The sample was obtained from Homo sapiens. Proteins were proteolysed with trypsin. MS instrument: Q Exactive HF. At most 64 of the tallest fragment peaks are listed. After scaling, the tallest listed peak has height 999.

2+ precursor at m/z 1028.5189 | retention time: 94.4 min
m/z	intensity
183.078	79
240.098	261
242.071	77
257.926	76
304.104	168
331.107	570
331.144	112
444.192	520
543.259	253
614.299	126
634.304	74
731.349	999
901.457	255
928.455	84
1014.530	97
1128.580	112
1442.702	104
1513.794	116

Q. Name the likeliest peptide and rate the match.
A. [Acetyl]-AC[Carbamidomethyl]GLVASNLNLK[Acetyl]PGEC[Carbamidomethyl]LR
P(correct): 99%

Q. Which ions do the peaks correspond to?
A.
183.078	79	none
240.098	261	none
242.071	77	none
257.926	76	none
304.104	168	none
331.107	570	b3
331.144	112	int(C[Carbamidomethyl]GL)
444.192	520	b4
543.259	253	b5
614.299	126	b6
634.304	74	y5
731.349	999	y6
901.457	255	y7
928.455	84	b9
1014.530	97	y8
1128.580	112	y9
1442.702	104	none
1513.794	116	y13

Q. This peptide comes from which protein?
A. Galectin-1 (LGALS1, P09382), residues 2 to 19.